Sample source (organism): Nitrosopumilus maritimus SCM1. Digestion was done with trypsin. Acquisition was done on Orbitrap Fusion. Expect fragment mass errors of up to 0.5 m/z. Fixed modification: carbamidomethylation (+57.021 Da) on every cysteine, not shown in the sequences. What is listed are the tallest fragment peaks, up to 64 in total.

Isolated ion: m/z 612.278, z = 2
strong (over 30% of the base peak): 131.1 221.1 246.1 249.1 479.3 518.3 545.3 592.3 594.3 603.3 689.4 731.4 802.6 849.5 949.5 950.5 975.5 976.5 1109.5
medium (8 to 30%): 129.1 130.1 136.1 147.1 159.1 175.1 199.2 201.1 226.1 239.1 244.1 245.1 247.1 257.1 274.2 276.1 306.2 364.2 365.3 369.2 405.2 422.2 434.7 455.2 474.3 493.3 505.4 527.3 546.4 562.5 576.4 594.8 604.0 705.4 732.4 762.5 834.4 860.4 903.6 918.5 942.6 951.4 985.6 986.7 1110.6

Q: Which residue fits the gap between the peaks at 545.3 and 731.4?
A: That is a gap of 186.1, so it matches tryptophan (W) (residue mass 186.1).

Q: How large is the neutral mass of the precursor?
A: 1222.541 Da, found by subtracting 1.00728 from the m/z and multiplying the difference by 2.

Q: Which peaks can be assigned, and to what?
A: 175.1 = y1+ +R, 474.3 = y4+ +QNG, 545.3 = y5+ +A, 731.4 = y6+ +W, 975.5 = y8+ +DE, 249.1 = b2+ +TF, 364.2 = b3+ +D, 493.3 = b4+ +E, 221.1 = a2+, 860.4 = y7+ or b7-H2O+, 603.3 = precursor-H2O++, 159.1 = immonium W, 976.5 = y8+ isotope

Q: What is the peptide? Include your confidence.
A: {"TFDEWAQNGR": 0.95}